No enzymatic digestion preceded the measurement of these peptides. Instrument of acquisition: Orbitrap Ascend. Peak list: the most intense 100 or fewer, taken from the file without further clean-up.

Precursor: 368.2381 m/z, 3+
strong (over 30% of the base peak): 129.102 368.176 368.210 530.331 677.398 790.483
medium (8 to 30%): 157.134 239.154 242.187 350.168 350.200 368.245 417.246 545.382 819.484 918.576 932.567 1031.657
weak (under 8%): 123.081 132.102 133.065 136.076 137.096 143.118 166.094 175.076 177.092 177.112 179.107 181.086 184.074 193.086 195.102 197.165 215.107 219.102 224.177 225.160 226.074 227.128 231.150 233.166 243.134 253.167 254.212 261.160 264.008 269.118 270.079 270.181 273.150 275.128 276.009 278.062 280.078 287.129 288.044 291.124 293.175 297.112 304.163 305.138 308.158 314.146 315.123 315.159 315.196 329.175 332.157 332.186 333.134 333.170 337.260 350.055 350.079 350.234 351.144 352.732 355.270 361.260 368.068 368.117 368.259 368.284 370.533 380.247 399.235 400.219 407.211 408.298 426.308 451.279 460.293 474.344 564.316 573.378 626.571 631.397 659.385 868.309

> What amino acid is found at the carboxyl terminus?
It is leucine or isoleucine (L/I).

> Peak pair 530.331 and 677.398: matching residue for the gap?
gap=147.067; residue=phenylalanine (F); residue mass=147.068

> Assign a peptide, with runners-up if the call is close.
1) ALKLFLREL	high

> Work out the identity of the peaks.
132.102 [y1], 417.246 [y3], 530.331 [y4], 677.398 [y5], 790.483 [y6], 918.576 [y7], 1031.657 [y8], 426.308 [b4], 573.378 [b5], 243.134 [y2-H2O], 399.235 [y3-H2O], 400.219 [y3-NH3], 659.385 [y5-H2O], 451.279 [y7-NH3++], 408.298 [b4-H2O], 157.134 [a2], 545.382 [a5], 233.166 [int(LF-CO)], 242.187 [int(LK)], 261.160 [int(LF)], 355.270 [int(LKL)]

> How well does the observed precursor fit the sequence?
The calculated m/z equals 368.2376; accordingly, the error equals +1.3 ppm.